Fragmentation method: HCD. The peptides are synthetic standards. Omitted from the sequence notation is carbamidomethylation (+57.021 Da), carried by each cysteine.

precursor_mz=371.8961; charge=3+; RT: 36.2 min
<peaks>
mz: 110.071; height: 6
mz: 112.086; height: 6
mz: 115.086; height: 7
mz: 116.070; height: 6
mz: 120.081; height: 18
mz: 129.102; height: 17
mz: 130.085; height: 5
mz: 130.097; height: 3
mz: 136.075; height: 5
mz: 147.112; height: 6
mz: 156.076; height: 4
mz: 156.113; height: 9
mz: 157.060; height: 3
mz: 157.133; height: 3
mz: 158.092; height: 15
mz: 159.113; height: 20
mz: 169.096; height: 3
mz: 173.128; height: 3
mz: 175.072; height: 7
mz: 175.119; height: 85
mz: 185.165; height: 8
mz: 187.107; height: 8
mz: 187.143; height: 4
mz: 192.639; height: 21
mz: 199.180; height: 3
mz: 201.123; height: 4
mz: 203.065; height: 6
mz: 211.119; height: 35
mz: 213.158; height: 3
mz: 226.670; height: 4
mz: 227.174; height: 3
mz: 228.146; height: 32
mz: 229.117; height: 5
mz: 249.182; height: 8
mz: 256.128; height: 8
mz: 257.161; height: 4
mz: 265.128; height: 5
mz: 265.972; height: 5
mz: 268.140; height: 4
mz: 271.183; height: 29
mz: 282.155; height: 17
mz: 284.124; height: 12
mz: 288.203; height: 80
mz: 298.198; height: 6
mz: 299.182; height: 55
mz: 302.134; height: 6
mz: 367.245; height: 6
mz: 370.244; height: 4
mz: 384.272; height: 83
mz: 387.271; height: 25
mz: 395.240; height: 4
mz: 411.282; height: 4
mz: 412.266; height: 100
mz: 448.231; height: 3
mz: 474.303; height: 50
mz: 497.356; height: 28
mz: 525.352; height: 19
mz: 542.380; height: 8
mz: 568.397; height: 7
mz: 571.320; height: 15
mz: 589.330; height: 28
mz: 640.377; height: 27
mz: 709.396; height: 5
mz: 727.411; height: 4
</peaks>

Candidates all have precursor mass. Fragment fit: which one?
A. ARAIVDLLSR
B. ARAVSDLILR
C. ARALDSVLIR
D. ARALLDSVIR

ARALLDSVIR, listed as D. Series b and y, matched ions: 4 for A, 4 for B, 5 for C and 11 for D.

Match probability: 99%
Matched peaks: 175.12 (y1), 288.20 (y2), 387.27 (y3), 474.30 (y4), 589.33 (y5), 228.15 (b2), 299.18 (b3), 412.27 (b4), 525.35 (b5), 640.38 (b6), 727.41 (b7), 158.09 (y1-NH3), 370.24 (y3-NH3), 571.32 (y5-H2O), 211.12 (b2-NH3), 282.16 (b3-NH3), 395.24 (b4-NH3), 709.40 (b7-H2O), 384.27 (a4), 497.36 (a5), 159.11 (internal-SV-CO), 169.10 (internal-SV-H2O), 175.07 (internal-DS-CO), 185.17 (internal-VI-CO), 187.11 (internal-SV), 199.18 (internal-LL-CO), 201.12 (internal-LD-CO), 203.07 (internal-DS), 213.16 (internal-VI), 227.17 (internal-LL), 229.12 (internal-LD), 284.12 (internal-DSV-H2O), 302.13 (internal-DSV), 112.09 (immonium R-NH3)